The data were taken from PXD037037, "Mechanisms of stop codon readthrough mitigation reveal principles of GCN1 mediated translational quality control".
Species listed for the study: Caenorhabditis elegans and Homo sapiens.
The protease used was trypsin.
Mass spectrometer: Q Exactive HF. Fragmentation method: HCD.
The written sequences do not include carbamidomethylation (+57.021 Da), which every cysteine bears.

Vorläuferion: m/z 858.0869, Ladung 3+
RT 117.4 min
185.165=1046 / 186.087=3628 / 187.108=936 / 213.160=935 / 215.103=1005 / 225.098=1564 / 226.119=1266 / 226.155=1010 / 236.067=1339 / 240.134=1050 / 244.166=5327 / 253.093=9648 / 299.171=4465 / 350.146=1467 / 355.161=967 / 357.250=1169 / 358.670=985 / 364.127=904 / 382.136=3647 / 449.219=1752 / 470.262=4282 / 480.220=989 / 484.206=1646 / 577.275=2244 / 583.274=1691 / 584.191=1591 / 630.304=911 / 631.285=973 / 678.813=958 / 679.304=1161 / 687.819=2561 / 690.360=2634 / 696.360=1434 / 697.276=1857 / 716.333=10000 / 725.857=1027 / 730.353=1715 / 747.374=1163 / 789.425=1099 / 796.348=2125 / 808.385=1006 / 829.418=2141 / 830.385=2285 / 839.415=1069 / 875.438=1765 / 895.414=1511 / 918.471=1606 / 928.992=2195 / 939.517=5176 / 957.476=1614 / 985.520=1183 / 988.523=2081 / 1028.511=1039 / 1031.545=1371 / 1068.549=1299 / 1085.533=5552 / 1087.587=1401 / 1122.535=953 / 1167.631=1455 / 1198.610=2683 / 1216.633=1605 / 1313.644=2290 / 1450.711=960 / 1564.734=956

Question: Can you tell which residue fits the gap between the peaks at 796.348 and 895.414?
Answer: The spacing comes out at 99.066. That corresponds to valine (V), residue mass 99.068.

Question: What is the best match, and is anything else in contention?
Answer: DHESDLVVLNHDIGAQLPGGNSER, probability 99%

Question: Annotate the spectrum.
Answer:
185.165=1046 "internal LV-CO" / 186.087=3628 "?" / 187.108=936 "?" / 213.160=935 "internal LV" / 215.103=1005 "?" / 225.098=1564 "a2" / 226.119=1266 "?" / 226.155=1010 "?" / 236.067=1339 "?" / 240.134=1050 "?" / 244.166=5327 "?" / 253.093=9648 "b2" / 299.171=4465 "?" / 350.146=1467 "?" / 355.161=967 "?" / 357.250=1169 "?" / 358.670=985 "y7++" / 364.127=904 "b3-H2O" / 382.136=3647 "b3" / 449.219=1752 "?" / 470.262=4282 "?" / 480.220=989 "internal LNHD" / 484.206=1646 "?" / 577.275=2244 "?" / 583.274=1691 "?" / 584.191=1591 "b5" / 630.304=911 "b11++" / 631.285=973 "?" / 678.813=958 "b12-H2O++" / 679.304=1161 "b12-NH3++" / 687.819=2561 "b12++" / 690.360=2634 "?" / 696.360=1434 "?" / 697.276=1857 "b6" / 716.333=10000 "y7" / 725.857=1027 "y14++" / 730.353=1715 "?" / 747.374=1163 "?" / 789.425=1099 "?" / 796.348=2125 "b7" / 808.385=1006 "b15++" / 829.418=2141 "y8" / 830.385=2285 "?" / 839.415=1069 "y16++" / 875.438=1765 "?" / 895.414=1511 "b8" / 918.471=1606 "?" / 928.992=2195 "?" / 939.517=5176 "?" / 957.476=1614 "y9" / 985.520=1183 "?" / 988.523=2081 "?" / 1028.511=1039 "y10" / 1031.545=1371 "?" / 1068.549=1299 "?" / 1085.533=5552 "y11" / 1087.587=1401 "?" / 1122.535=953 "b10" / 1167.631=1455 "?" / 1198.610=2683 "y12" / 1216.633=1605 "?" / 1313.644=2290 "y13" / 1450.711=960 "y14" / 1564.734=956 "y15"

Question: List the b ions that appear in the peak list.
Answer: b2, b3, b5, b6, b7, b8, b10, b11, b12 and b15.

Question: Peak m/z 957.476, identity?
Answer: m/z 957.476 is due to y9, that is, the last 9 residues (QLPGGNSER), charge 1+.